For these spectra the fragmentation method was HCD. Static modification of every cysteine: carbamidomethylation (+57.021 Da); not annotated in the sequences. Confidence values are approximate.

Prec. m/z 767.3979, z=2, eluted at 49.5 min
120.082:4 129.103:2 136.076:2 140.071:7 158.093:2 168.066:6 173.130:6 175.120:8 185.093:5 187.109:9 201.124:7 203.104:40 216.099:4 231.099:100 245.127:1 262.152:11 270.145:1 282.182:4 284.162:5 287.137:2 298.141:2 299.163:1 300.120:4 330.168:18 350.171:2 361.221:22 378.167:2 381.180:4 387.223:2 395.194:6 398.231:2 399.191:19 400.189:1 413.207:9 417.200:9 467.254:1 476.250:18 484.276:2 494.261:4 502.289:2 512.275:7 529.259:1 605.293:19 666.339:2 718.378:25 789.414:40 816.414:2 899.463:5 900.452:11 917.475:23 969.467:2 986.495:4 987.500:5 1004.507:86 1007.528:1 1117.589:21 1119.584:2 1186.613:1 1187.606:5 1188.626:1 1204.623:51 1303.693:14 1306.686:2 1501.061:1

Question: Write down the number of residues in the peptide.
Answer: Peptide length = 14 residues.

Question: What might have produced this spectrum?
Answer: TEVSLSQALEDVSR
Estimated confidence: 99%

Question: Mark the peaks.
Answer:
158.09 → y1-NH3
173.13 → int(SL-CO)
175.12 → y1
187.11 → int(VS)
201.12 → int(SL)
203.10 → a2
216.10 → int(SQ)
231.10 → b2
245.13 → y2-NH3
262.15 → y2
287.14 → int(SQA)
330.17 → b3
361.22 → y3
387.22 → int(VSLS)
399.19 → b4-H2O
417.20 → b4
476.25 → y4
512.28 → b5-H2O
605.29 → y5
718.38 → y6
789.41 → y7
816.41 → b8
899.46 → y8-H2O
900.45 → y8-NH3
917.48 → y8
986.50 → y9-H2O
987.50 → y9-H2O 13C
1004.51 → y9
1117.59 → y10
1186.61 → y11-H2O
1187.61 → y11-NH3
1204.62 → y11
1303.69 → y12